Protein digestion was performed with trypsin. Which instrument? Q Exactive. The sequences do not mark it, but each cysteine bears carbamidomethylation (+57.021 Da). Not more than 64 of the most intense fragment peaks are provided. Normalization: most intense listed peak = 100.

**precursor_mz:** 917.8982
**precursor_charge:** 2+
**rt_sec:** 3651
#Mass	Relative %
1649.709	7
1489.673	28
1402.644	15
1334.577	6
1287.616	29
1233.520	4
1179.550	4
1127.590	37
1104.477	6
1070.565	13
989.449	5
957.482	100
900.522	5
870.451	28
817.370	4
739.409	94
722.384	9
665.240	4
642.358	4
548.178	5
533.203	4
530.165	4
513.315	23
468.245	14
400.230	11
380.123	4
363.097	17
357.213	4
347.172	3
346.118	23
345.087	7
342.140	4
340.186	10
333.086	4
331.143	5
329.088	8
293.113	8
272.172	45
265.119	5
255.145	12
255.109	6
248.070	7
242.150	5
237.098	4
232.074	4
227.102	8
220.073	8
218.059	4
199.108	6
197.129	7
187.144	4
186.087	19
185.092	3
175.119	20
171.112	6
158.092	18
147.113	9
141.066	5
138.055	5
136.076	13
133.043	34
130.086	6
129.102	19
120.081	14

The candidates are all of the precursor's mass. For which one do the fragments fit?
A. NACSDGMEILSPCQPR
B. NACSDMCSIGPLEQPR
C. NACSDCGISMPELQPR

Option C: NACSDCGISMPELQPR. The b and y ions that match come to 10 for A, 12 for B and 17 for C.

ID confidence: firm, 99%
Matched peaks: y8 (957.482) | y6 (739.409) | y2 (272.172) | y10 (1127.590) | immonium C(cam) (133.043) | y11 (1287.616) | y7 (870.451) | y13 (1489.673) | b3 (346.118) | y4 (513.315) | y1 (175.119) | b2 (186.087) | a2 (158.092) | int(CSD) (363.097) | y12 (1402.644) | int(PELQ) (468.245) | y9 (1070.565) | y2-NH3 (255.145) | y3 (400.230) | int(PEL) (340.186) | y6-NH3 (722.384) | int(PE) (227.102) | b3-NH3 (329.088) | int(CS-CO) (220.073) | int(CSD-H2O) (345.087) | int(CS) (248.070) | y14 (1649.709) | int(PE-CO) (199.108) | int(GI) (171.112) | int(LQ) (242.150) | b5 (548.178) | int(CGI) (331.143) | int(AC) (232.074) | int(DCG) (333.086) | int(CG) (218.059) | b5-H2O (530.165) | y5 (642.358)